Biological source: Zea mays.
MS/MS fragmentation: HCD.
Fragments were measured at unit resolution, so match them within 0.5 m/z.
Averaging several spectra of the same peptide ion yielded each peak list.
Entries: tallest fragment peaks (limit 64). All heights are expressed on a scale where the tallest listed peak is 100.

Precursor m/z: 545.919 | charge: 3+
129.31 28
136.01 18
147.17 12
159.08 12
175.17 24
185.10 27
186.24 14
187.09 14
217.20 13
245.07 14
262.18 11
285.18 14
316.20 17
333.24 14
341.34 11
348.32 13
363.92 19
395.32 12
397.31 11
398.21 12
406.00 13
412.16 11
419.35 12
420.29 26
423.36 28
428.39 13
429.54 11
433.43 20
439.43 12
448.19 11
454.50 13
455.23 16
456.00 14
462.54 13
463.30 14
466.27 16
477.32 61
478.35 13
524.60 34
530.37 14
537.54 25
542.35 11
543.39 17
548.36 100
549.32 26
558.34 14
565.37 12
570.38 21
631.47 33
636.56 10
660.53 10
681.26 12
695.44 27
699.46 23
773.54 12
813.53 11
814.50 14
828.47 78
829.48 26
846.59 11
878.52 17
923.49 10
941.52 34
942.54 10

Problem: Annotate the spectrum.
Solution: y1 +R (175.17), y2 +S (262.18), y3 +A (333.24), y4 +S (420.29), y5 +G (477.32), y6 +A (548.36), y7 +M[Oxidation] (695.44), y7²⁺ (348.32), b4 (423.36), b5 +F (570.38), b6 +E (699.46), b7 +E (828.47), b8 +I (941.52), y3-NH3 (316.20), y6-H2O (530.37), b8-H2O (923.49), a4 (395.32), a5 (542.35), y5 M+1 (478.35), y6 M+1 (549.32), b7 M+1 (829.48), b8 M+1 (942.54)

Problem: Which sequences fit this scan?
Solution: DAVHFEEIM[Oxidation]AGSASR
Est. probability: 0.99

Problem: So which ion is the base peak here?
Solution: m/z: 548.36 | Ion: y6 | Description: the last 6 residues (AGSASR), charge 1+